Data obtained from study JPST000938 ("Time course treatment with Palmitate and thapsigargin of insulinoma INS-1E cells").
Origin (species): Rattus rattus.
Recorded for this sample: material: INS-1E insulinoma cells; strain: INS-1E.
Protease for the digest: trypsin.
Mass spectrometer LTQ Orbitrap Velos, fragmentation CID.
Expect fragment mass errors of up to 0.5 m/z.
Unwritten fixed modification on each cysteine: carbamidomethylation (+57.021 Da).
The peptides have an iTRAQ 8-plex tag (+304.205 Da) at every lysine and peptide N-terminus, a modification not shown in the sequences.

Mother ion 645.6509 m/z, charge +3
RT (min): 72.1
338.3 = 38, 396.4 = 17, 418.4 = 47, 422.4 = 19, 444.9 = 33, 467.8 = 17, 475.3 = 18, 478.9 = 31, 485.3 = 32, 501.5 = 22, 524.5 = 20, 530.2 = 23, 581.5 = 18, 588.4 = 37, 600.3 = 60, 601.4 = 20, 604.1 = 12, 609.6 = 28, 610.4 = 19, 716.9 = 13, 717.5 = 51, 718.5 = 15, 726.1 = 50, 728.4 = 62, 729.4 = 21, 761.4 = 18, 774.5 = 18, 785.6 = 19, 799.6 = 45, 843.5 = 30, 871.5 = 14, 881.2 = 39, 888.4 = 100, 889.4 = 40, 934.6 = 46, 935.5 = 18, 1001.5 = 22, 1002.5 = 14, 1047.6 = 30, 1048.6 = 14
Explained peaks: y2 = 338.3, y3 = 485.3, y4 = 600.3, y5 = 728.4, y6 = 888.4, y6^2 = 444.9, y7 = 1001.5, y7^2 = 501.5, y8^2 = 581.5, y9^2 = 609.6, b1 = 418.4, b2 = 475.3, b3 = 588.4, b4 = 717.5, b5 = 774.5, b6 = 934.6, b6^2 = 467.8, b7 = 1047.6, b7^2 = 524.5, b10^2 = 726.1, b11^2 = 799.6, b12^2 = 881.2, b10-18^2 = 716.9, y4 iso1 = 601.4, b4 iso1 = 718.5, y5 iso1 = 729.4, y6 iso1 = 889.4, b6 iso1 = 935.5, y7 iso1 = 1002.5, b7 iso1 = 1048.6
Call: IGLEGCLCQDFYR, probability 99%
Chemical formula: C77[13C]7H131N22[15N]O25S2
Calculated mass: 1933.9333 Da
Mass error: -1.3 ppm
Measured neutral mass: 1933.931 Da